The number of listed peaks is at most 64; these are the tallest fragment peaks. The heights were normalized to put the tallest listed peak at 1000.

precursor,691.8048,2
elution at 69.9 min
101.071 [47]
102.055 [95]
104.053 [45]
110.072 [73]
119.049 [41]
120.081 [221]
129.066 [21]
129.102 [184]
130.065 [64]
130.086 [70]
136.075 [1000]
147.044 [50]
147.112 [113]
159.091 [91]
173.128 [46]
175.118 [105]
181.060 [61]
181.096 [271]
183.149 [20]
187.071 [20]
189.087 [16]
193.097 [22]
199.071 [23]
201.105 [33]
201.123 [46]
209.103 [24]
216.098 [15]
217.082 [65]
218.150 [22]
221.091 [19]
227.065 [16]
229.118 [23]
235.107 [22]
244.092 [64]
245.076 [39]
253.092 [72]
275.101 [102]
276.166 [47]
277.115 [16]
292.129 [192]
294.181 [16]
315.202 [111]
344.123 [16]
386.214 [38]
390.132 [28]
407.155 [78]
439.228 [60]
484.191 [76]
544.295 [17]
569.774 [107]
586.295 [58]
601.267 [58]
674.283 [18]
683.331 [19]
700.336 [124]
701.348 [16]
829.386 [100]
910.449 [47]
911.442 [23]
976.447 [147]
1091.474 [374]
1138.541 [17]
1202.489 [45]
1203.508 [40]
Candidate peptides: {"YQDFENFYTR": "secure"}
Modified residues: none
Elemental formula: C64H83N15O20
Error: +0.8 ppm
Bonds covered: 8 of 9
Neutral mass: 1381.595 Da
Peak labels:
101.071 [47] (immonium Q)
102.055 [95] (immonium E)
104.053 [45] (unassigned)
110.072 [73] (unassigned)
119.049 [41] (unassigned)
120.081 [221] (immonium F)
129.066 [21] (unassigned)
129.102 [184] (unassigned)
130.065 [64] (unassigned)
130.086 [70] (unassigned)
136.075 [1000] (immonium Y)
147.044 [50] (unassigned)
147.112 [113] (unassigned)
159.091 [91] (unassigned)
173.128 [46] (unassigned)
175.118 [105] (y1)
181.060 [61] (unassigned)
181.096 [271] (unassigned)
183.149 [20] (unassigned)
187.071 [20] (unassigned)
189.087 [16] (unassigned)
193.097 [22] (unassigned)
199.071 [23] (unassigned)
201.105 [33] (unassigned)
201.123 [46] (unassigned)
209.103 [24] (unassigned)
216.098 [15] (QD-CO internal)
217.082 [65] (unassigned)
218.150 [22] (unassigned)
221.091 [19] (unassigned)
227.065 [16] (unassigned)
229.118 [23] (unassigned)
235.107 [22] (unassigned)
244.092 [64] (QD internal)
245.076 [39] (unassigned)
253.092 [72] (unassigned)
275.101 [102] (b2-NH3)
276.166 [47] (y2)
277.115 [16] (FE internal)
292.129 [192] (b2)
294.181 [16] (unassigned)
315.202 [111] (unassigned)
344.123 [16] (unassigned)
386.214 [38] (unassigned)
390.132 [28] (b3-NH3)
407.155 [78] (b3)
439.228 [60] (y3)
484.191 [76] (unassigned)
544.295 [17] (unassigned)
569.774 [107] (unassigned)
586.295 [58] (y4)
601.267 [58] (y9-H2O^2)
674.283 [18] (unassigned)
683.331 [19] (unassigned)
700.336 [124] (y5)
701.348 [16] (unassigned)
829.386 [100] (y6)
910.449 [47] (unassigned)
911.442 [23] (unassigned)
976.447 [147] (y7)
1091.474 [374] (y8)
1138.541 [17] (unassigned)
1202.489 [45] (unassigned)
1203.508 [40] (unassigned)

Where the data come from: The biological source of the sample is Homo sapiens. The sample: strain: K562; treatment: none (nuclear proteome); extract: nuclear extract, FASP digest; method: label-free, SAX fractionation; fraction: SAX pH 3. Method used for fragmentation: HCD.